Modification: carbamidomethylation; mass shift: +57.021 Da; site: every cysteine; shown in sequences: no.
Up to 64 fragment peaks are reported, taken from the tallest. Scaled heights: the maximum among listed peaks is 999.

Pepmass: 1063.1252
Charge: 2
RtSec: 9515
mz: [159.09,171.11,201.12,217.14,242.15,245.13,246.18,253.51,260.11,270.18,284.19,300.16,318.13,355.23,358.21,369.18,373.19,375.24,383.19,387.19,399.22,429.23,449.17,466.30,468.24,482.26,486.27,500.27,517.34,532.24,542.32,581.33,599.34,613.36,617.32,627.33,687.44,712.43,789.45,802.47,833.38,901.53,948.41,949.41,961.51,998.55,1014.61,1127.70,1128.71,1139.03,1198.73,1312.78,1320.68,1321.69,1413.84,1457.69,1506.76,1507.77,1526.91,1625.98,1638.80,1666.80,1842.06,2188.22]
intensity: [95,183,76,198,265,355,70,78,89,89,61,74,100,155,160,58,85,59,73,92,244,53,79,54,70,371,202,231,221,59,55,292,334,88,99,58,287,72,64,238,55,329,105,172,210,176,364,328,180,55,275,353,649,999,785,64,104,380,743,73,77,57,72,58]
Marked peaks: 246.18 y2, 517.34 y5, 687.44 y7, 802.47 y8, 901.53 y9, 1014.61 y10, 1127.70 y11, 1198.73 y12, 1312.78 y13, 1413.84 y14, 1526.91 y15, 1625.98 y16, 1842.06 y18, 171.11 b2, 284.19 b3, 399.22 b4, 500.27 b5, 599.34 b6, 712.43 b7, 998.55 b10, 482.26 b5-H2O, 581.33 b6-H2O, 201.12 int(TV), 270.18 int(GIV), 300.16 int(ALD), 387.19 int(DAVT), 429.23 int(LDTV)
Proposed sequence: VALDTVITNALIVDAVTGIVK, 99%
Modifications: none
Molecular formula: C96H169N23O30
Precursor mass error: -2.2 ppm
Intensity explained: 53%
Backbone bonds with an ion: 15 of 20
Organism: Nematostella vectensis
Order not fixed by the main ion series: V1-A2, A15-V16, T17-I19, V20-K21

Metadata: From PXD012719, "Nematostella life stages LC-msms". Taxon: Nematostella vectensis. The digest was prepared with trypsin. For these measurements the instrument was Q Exactive and fragmentation was done by HCD.